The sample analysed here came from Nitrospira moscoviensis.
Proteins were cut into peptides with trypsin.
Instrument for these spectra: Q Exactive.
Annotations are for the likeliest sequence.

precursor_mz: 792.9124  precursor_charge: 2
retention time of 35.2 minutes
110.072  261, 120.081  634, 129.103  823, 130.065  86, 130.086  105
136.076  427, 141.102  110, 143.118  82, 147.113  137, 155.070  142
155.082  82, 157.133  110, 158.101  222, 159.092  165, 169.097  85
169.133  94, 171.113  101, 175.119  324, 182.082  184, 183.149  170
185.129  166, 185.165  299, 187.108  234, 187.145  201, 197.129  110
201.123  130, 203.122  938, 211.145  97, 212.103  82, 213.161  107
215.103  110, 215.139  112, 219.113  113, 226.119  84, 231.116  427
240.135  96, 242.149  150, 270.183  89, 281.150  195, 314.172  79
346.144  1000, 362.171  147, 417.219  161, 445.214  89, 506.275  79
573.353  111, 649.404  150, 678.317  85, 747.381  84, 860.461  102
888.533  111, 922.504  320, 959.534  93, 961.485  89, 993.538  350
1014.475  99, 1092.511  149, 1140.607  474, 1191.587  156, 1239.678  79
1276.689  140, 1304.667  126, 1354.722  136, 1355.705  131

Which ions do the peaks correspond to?
346.144 b(3)
203.122 a(2)
120.081 F immonium
1140.607 y(10)
136.076 Y immonium
231.116 b(2)
993.538 y(9)
922.504 y(8)
185.165 int VI-CO
187.108 int VD-CO
281.150 y(2)
182.082 y(1)
417.219 a(4)
1191.587 b(11)
649.404 y(5)
1092.511 b(10)
362.171 int DVF
1304.667 b(12)
219.113 int FA
215.103 int VD
213.161 int VI
445.214 b(4)
1239.678 y(11)
314.172 int VDV

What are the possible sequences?
MVDVFASADRVIVY (confidence 99%)